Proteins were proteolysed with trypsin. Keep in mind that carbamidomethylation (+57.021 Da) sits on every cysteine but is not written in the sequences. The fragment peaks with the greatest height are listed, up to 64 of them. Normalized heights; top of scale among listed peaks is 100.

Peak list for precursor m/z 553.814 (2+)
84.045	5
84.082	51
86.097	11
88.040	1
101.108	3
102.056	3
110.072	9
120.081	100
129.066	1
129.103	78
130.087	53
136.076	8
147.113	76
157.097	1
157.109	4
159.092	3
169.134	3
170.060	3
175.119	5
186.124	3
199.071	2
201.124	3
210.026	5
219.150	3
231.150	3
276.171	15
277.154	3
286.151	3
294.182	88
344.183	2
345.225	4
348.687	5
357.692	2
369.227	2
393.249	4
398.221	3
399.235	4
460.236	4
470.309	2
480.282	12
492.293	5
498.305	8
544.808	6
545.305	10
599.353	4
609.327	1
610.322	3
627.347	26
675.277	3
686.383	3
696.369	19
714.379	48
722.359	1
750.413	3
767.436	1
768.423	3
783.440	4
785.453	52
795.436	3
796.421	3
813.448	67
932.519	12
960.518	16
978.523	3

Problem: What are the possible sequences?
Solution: RELVESVFK - 0.99

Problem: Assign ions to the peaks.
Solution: immonium E-H2O (84.045), immonium K-NH3 (84.082), immonium L/I (86.097), immonium K (101.108), immonium E (102.056), immonium F (120.081), y1-H2O (129.103), y1-NH3 (130.087), y1 (147.113), y2-H2O (276.171), y2-NH3 (277.154), b2 (286.151), y2 (294.182), b6-H2O²⁺ (348.687), b6²⁺ (357.692), y3 (393.249), b7-H2O²⁺ (398.221), b3 (399.235), a4 (470.309), y4 (480.282), b4 (498.305), parent-H2O²⁺ (544.808), parent-NH3²⁺ (545.305), a5 (599.353), y5 (609.327), b5-NH3 (610.322), b5 (627.347), a6 (686.383), b6-H2O (696.369), b6 (714.379), a7 (785.453), b7-H2O (795.436), b7-NH3 (796.421), b7 (813.448), a8 (932.519), b8 (960.518)

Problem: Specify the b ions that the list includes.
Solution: b2, b3, b4, b5, b6, b7 and b8.

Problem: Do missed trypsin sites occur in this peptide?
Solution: 1, namely after R1.

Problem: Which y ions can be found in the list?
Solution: y1, y2, y3, y4 and y5.